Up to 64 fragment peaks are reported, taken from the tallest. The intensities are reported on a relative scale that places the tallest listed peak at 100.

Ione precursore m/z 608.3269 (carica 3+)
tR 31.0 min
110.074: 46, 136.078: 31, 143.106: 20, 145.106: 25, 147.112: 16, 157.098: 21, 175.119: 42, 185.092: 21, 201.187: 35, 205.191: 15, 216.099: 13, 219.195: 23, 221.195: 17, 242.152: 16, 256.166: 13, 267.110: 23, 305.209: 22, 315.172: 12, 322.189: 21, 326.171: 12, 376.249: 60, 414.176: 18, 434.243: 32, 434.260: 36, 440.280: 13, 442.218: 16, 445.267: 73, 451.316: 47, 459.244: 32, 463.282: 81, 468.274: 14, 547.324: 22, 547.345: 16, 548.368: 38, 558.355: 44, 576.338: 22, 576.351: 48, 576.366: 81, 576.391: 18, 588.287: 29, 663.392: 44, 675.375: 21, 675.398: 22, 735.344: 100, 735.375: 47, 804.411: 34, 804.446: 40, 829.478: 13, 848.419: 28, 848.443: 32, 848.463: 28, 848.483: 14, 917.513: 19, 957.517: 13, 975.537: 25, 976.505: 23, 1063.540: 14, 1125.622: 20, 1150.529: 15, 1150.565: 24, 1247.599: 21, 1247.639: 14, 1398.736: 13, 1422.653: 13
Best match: [iTRAQ8plex]-ASLPSSQIFEHFR
Match probability: 99%
Mods: an iTRAQ 8-plex tag on the N-terminus; Calculated monoisotopic mass: 1821.9680 Da; Precursor mass error: -5.0 ppm; Intensity explained: 52%; Bonds covered: 12 of 12; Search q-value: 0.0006; Protein: PTPRF interacting protein alpha 3 (PPFIA3, A0ABI7YC53); Protein's organism: Felis catus; Observed mass: 1821.959 Da
Peak annotations: {"y1+": 175.12, "y2+": 322.19, "y3+": 459.24, "y4+": 588.29, "y5+": 735.34, "y6+": 848.44, "y7+": 976.51, "y8+": 1063.54, "y9+": 1150.57, "y10+": 1247.60, "b1+": 376.25, "b2+": 463.28, "b3+": 576.37, "b7+": 975.54, "y3-NH3+": 442.22, "b2-H2O+": 445.27, "b3-H2O+": 558.36, "b6-H2O+": 829.48, "b7-H2O+": 957.52, "a3+": 548.37, "internal-PS-CO": 157.10, "internal-PS": 185.09, "internal-SQ": 216.10, "internal-QI": 242.15, "internal-EH": 267.11, "internal-FEH": 414.18, "H immonium": 110.07}

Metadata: Sample origin: Felis catus. Experimental condition: time: 7 days post-infection. The digestion used trypsin. For these measurements the instrument was TripleTOF 5600.